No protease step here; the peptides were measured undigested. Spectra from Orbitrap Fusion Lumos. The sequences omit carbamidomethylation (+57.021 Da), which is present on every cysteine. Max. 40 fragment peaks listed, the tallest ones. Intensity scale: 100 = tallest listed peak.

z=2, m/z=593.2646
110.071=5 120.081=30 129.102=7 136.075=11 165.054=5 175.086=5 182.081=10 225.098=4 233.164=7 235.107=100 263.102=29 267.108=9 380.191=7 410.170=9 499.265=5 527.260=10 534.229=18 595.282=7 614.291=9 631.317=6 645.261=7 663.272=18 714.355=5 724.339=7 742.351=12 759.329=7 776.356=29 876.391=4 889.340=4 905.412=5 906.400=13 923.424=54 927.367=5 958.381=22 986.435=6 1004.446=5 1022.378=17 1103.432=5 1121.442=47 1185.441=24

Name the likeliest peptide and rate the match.
DFFIEHSQY (99%)

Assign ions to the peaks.
110.071 immonium H
120.081 immonium F
136.075 immonium Y
182.081 y1
225.098 internal HS
235.107 a2
263.102 b2
267.108 internal EH
380.191 internal IEH
410.170 b3
527.260 internal FIEH
534.229 y4
645.261 y5-H2O
663.272 y5
759.329 y6-NH3
776.356 y6
876.391 b7
905.412 y7-H2O
906.400 y7-NH3
923.424 y7
986.435 b8-H2O
1004.446 b8

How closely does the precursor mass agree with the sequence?
Taking 593.2642 as the calculated m/z, the error equals +0.7 ppm.

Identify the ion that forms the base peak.
m/z: 235.107 | Ion: a2 | Description: the first 2 residues (DF), charge 1+, minus CO

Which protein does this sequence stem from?
Intraflagellar transport protein 140 homolog (IFT140, Q96RY7, Homo sapiens), residues 1131 to 1139.